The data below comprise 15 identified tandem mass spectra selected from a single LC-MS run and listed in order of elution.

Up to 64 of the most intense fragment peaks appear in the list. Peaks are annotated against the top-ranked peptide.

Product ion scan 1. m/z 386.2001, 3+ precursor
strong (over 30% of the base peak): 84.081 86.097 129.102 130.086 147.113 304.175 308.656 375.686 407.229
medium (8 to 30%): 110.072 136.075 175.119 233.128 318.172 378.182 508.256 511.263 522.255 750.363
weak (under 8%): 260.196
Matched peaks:
147.113: y1 +K
407.229: y3 +PY
522.255: y4 +D
318.172: b6 2+
750.363: b7 +D
375.686: b7 2+
129.102: y1-H2O
130.086: y1-NH3
84.081: imm K-NH3
86.097: imm L/I
110.072: imm H
136.075: imm Y
Likeliest peptide: LNRGGHDPYK 90%
Precursor mass error: -0.0 ppm
Intensity explained: 73%
Cleavages seen: 3 of 9
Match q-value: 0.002
Species: Pseudomonas putida

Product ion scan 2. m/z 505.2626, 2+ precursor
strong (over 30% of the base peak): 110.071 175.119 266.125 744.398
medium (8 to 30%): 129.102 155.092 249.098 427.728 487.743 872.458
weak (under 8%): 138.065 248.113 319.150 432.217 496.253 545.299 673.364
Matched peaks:
175.119: y1 +R
432.217: y4 +AAD
545.299: y5 +L
673.364: y6 +Q
744.398: y7 +A
872.458: y8 +Q
266.125: b2 +HQ
427.728: y8-H2O 2+
248.113: b2-H2O
249.098: b2-NH3
319.150: b3-H2O
496.253: prec-H2O 2+
110.071: imm H
Likeliest peptide: HQAQLAADR 99%
Precursor mass error: +0.6 ppm
Intensity explained: 81%
Cleavages seen: 6 of 8
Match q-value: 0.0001
Species: Pseudomonas putida

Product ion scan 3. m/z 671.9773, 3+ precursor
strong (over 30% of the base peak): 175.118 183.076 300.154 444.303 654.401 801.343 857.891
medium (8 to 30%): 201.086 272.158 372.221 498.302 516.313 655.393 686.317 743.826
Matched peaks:
372.221: y4
686.317: y13 2+
743.826: y14 2+ +D
801.343: y15 2+ +D
857.891: y16 2+ +I
201.086: b2 +(ac)-SA
300.154: b3 +V
183.076: b2-H2O
272.158: a3
Likeliest peptide: (ac)-SAVIDDHAHGHDHAHGPAK 90%
Precursor mass error: -5.0 ppm
Intensity explained: 49%
Cleavages seen: 6 of 18
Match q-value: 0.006
Species: Pseudomonas putida

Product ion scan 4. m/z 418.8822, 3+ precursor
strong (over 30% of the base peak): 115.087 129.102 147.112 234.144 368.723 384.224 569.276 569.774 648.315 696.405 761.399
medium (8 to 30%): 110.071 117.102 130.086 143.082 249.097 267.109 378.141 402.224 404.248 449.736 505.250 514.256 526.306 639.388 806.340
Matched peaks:
147.112: y1 +K
234.144: y2 +S
404.248: y4 +AV
648.315: y6 +ED
761.399: y7 +I
449.736: y8 2+ +H
514.256: y9 2+ +E
129.102: y1-H2O
130.086: y1-NH3
505.250: y9-H2O 2+
569.276: y10-H2O 2+
569.774: y10-NH3 2+
249.097: EH-H2O internal
267.109: EH internal
110.071: imm H
Likeliest peptide: VQEHIEDAVSK 99%
Precursor mass error: -0.3 ppm
Intensity explained: 69%
Cleavages seen: 7 of 10
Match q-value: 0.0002
Species: Pseudomonas putida

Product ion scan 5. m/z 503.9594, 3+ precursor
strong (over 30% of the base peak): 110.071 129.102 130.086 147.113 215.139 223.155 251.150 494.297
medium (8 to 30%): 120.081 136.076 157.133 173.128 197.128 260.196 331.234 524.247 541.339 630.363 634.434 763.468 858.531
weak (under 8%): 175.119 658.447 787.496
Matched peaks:
147.113: y1 +K
260.196: y2 +L
331.234: y3 +A
658.447: y6 +TLI
787.496: y7 +E
858.531: y8 +A
630.363: y12 2+
251.150: b2 +HL
524.247: b5 +SAD
129.102: y1-H2O
130.086: y1-NH3
223.155: a2
197.128: TL-H2O internal
215.139: TL internal
110.071: imm H
Likeliest peptide: HLSADKAETLIALK 99%
Precursor mass error: +0.1 ppm
Intensity explained: 73%
Cleavages seen: 8 of 13
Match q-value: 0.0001
Species: Pseudomonas putida

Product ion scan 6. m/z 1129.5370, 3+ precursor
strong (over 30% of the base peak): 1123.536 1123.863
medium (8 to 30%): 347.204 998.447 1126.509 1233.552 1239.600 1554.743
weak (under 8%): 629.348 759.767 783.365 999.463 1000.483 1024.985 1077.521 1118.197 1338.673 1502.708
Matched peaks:
347.204: y3 +TAR
783.365: y7
998.447: y9 +SQ
1126.509: y10 +Q
1239.600: y11 +L
1338.673: y12 +V
1554.743: y14 +TD
1077.521: y20 2+
1233.552: b10
1502.708: b13 +VGL
1024.985: b18 2+
1123.536: prec-H2O 3+
1123.863: prec-NH3 3+
Likeliest peptide: QLDQSNERFDVGLSDKTDVLQSQASYDTAR 90%
Precursor mass error: -3.9 ppm
Intensity explained: 89%
Cleavages seen: 9 of 29
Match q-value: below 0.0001
Species: Pseudomonas putida

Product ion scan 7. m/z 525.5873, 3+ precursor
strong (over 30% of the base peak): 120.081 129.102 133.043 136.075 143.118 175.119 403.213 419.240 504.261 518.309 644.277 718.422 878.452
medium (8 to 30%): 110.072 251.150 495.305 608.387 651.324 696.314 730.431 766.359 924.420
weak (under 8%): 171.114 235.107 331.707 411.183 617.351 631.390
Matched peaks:
175.119: y1 +R
403.213: y3 +PM
504.261: y4 +T
651.324: y5 +F
766.359: y6 +D
411.183: b3 +LC(cam)H
696.314: b6 +LDG
924.420: b8 +LD
110.072: imm H
120.081: imm F
133.043: imm C(cam)
Likeliest peptide: LC(cam)HLDGLDFTPMR 99%
Precursor mass error: +1.2 ppm
Intensity explained: 42%
Cleavages seen: 7 of 12
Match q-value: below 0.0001
Species: Pseudomonas putida

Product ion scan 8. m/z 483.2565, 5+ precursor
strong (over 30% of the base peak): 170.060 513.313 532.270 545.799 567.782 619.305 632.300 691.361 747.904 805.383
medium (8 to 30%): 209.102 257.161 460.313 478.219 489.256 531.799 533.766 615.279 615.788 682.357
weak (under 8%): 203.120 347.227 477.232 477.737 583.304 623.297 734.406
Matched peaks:
532.270: y5
619.305: y6 +S
805.383: y7 +W
489.256: b8 2+
545.799: b9 2+ +L
691.361: b12 2+ +FSG
747.904: b13 2+ +L
682.357: b12-H2O 2+
477.232: ELFS internal
Likeliest peptide: LKDKEHPELFSGLIWSGEQAK 90%
Precursor mass error: -1.0 ppm
Intensity explained: 47%
Cleavages seen: 7 of 20
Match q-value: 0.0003
Species: Pseudomonas putida

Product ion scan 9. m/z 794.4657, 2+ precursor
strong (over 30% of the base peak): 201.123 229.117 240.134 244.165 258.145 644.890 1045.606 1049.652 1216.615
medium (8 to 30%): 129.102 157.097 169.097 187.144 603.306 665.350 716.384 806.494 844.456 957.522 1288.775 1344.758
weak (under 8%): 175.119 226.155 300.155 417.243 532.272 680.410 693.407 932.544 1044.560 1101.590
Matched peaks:
244.165: y2 +PK
1049.652: y9
1288.775: y12 +PAA
644.890: y12 2+
680.410: y13 2+ +A
229.117: b2 +DI
300.155: b3 +A
1344.758: b13
129.102: y1-H2O
226.155: y2-H2O
201.123: a2
169.097: AP internal
240.134: APA internal
693.407: PVHFLV internal
Likeliest peptide: DIAPAAPVHFLVIPK 90%
Precursor mass error: -1.0 ppm
Intensity explained: 59%
Cleavages seen: 4 of 14
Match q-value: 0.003
Species: Pseudomonas putida

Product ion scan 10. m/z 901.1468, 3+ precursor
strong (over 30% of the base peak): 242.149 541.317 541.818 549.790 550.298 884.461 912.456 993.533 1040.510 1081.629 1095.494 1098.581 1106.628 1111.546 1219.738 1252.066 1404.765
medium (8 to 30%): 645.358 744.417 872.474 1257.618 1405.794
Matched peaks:
550.298: y5
912.456: y8 +AQY
1040.510: y9 +Q
1111.546: y10 +A
242.149: b3 +AVA
993.533: b10
1106.628: b11 +L
Likeliest peptide: AVALAGRQPELLGQWAQAQYFAANK 90%
Precursor mass error: +1.8 ppm
Intensity explained: 35%
Cleavages seen: 7 of 24
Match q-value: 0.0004
Species: Pseudomonas putida

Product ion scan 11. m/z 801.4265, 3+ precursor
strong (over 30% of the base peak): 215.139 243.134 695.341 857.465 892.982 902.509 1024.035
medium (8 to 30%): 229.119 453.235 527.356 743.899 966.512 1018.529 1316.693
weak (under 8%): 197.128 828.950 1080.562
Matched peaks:
527.356: y5
1018.529: y9
1316.693: y12 +NAL
743.899: y14 2+ +AV
828.950: y16 2+ +GI
857.465: y17 2+ +G
892.982: y18 2+ +A
966.512: y19 2+ +F
1024.035: y20 2+ +D
1080.562: y21 2+ +I
243.134: b2 +EL
453.235: b4-H2O
215.139: a2
229.119: ID internal
Likeliest peptide: ELIDFAGGIAVNALGHC(cam)HPALVK 90%
Precursor mass error: +0.0 ppm
Intensity explained: 85%
Cleavages seen: 10 of 22
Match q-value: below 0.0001
Species: Pseudomonas putida

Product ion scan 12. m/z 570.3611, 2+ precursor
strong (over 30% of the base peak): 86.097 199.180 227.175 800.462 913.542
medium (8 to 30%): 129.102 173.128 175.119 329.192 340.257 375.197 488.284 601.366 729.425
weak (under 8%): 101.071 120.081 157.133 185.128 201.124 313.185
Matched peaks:
175.119: y1 +R
375.197: y3 +AE
488.284: y4 +L
601.366: y5 +L
729.425: y6 +Q
800.462: y7 +A
913.542: y8 +L
227.175: b2 +LL
340.257: b3 +L
199.180: a2
157.133: LA-CO internal
185.128: LA internal
313.185: LAQ internal
86.097: imm L/I
101.071: imm Q
Likeliest peptide: LLLAQLLAER 99%
Precursor mass error: +0.2 ppm
Intensity explained: 90%
Cleavages seen: 7 of 9
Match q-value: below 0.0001

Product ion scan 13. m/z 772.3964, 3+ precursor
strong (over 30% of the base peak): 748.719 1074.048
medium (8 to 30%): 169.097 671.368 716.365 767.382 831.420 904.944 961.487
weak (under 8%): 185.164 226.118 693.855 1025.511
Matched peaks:
693.855: y13 2+
767.382: y14 2+ +F
831.420: y15 2+ +Q
904.944: y16 2+ +F
961.487: y17 2+ +L
1025.511: y18 2+ +Q
1074.048: y19 2+ +P
716.365: y19 3+
748.719: y20 3+ +P
169.097: b2 +AP
226.118: PQ internal
Likeliest peptide: APPQLFQFGLAAEDEAREVAR 90%
Precursor mass error: -1.4 ppm
Intensity explained: 94%
Cleavages seen: 8 of 20
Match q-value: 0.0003
Species: Pseudomonas putida

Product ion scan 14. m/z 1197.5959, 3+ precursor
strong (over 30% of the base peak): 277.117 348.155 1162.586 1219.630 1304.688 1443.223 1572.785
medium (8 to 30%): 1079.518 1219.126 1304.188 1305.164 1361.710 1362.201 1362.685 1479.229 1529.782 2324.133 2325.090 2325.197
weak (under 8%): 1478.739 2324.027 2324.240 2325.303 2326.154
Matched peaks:
1079.518: y10
2324.133: y21
1162.586: y21 2+
1219.126: y22 2+ +I
1304.188: y24 2+ +GI
1361.710: y25 2+ +D
1443.223: y26 2+ +Y
1478.739: y27 2+ +A
1572.785: y29 2+ +ST
277.117: b2 +FE
348.155: b3 +A
1529.782: b29 2+
1219.630: y22 2+ M+1
1304.688: y24 2+ M+1
1362.201: y25 2+ M+1
Likeliest peptide: FEAVSTAYDGIIPALLTDKFDMIGSGMTLTQER 90%
Precursor mass error: -0.7 ppm
Intensity explained: 81%
Cleavages seen: 11 of 32
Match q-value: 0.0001
Species: Pseudomonas putida

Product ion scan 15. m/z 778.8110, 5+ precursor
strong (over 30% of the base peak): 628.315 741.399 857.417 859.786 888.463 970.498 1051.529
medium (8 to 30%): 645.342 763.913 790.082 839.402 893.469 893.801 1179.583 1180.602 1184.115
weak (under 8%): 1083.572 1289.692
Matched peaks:
628.315: y6
741.399: y7 +I
888.463: y8 +F
1051.529: y9 +Y
1179.583: y10 +Q
645.342: y17 3+
1184.115: y21 2+
859.786: y23 3+ +PI
893.469: y24 3+ +T
857.417: b9
970.498: b10 +I
1083.572: b11 +I
839.402: b9-H2O
893.801: y24 3+ M+1
Likeliest peptide: GLMAKPDGSIIETPITANFREGLSVLQYFISTHGAR 90%
Precursor mass error: -0.3 ppm
Intensity explained: 94%
Cleavages seen: 12 of 35
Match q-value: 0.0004
Species: Pseudomonas putida

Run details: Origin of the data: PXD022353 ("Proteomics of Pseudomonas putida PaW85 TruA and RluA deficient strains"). Species of origin: Pseudomonas putida KT2440. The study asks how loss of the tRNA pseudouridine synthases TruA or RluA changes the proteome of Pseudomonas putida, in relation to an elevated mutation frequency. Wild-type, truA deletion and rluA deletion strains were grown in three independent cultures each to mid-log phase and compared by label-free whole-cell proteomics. Proteins were subjected to digestion with trypsin. The instrument was LTQ Orbitrap XL.